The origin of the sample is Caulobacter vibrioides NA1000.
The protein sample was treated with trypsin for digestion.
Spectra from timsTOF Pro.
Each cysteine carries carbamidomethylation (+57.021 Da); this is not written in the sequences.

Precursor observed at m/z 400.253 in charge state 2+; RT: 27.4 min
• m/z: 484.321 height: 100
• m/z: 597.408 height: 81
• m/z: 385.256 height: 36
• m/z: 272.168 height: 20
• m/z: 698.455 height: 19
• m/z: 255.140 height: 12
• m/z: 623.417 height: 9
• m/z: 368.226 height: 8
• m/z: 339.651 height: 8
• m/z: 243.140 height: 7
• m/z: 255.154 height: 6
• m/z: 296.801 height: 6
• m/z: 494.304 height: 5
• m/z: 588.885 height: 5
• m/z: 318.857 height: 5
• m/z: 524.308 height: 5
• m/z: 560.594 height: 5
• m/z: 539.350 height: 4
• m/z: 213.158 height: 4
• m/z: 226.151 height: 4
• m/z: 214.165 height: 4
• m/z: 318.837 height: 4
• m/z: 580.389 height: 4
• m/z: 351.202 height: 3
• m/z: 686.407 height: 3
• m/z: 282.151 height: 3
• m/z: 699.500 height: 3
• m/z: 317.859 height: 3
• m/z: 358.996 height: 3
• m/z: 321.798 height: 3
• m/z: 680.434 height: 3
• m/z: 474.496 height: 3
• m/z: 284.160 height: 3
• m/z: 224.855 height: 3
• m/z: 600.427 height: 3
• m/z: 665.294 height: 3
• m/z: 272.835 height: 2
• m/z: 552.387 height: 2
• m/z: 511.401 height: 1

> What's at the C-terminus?
Arginine (R).

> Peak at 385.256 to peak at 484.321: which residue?
Between the peaks lies a gap of 99.065, matching valine (V), for which the residue mass is 99.068.

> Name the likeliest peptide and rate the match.
TTIVIPR (confidence 0.99)

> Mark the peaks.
[(213.158, "internal IV"), (272.168, "y2"), (368.226, "y3-NH3"), (385.256, "y3"), (484.321, "y4"), (580.389, "y5-NH3"), (597.408, "y5"), (680.434, "y6-H2O"), (698.455, "y6")]